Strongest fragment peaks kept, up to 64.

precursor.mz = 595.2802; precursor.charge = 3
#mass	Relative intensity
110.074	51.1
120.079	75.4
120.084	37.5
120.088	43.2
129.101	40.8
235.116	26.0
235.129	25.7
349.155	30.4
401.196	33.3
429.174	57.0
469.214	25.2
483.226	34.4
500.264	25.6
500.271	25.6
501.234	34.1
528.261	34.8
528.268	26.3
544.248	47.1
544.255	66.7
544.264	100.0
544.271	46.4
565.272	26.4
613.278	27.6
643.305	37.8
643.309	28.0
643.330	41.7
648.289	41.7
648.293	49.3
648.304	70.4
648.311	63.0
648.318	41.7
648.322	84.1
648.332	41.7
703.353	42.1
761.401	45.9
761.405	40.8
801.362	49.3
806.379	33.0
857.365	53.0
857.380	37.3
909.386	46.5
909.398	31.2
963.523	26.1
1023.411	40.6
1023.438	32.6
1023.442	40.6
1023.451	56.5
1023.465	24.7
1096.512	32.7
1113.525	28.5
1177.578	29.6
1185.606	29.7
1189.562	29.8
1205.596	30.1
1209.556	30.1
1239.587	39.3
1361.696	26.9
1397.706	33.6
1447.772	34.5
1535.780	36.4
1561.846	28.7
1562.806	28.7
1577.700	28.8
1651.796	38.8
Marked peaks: H immonium (110.074), F immonium (120.079), b_5-H2O (483.226), b_5 (501.234), y_5 (544.248), y_6 (643.330), b_6 (648.311), b_7 (761.401), y_7 (806.379), y_8 (909.398), y_9 (1023.438), y_15-H2O (1651.796)
Call: NGKSNFLNCYVSGFHP
Match confidence: fairly confident, 90%
Elemental formula: C80H114N22O23S
Calculated monoisotopic mass: 1782.8148 Da
Explained intensity: 21%
Cleavages seen: 7 of 15
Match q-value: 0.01
Neutral mass: 1782.819 Da

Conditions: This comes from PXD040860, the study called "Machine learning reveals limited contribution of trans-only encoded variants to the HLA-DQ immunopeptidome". Sample from Homo sapiens. Sample details: run type: fraction series; strain: IHW09013; material: HLA-homozygous B lymphoblastoid cells; medium: RPMI with 15% fetal bovine serum and sodium pyruvate; extract: HLA-DQ-bound peptides (SPVL3 antibody affinity eluate); fraction: RP-HPLC fraction 23. The peptides under study were measured in the absence of a protease digestion step. Instrument used: TripleTOF 5600.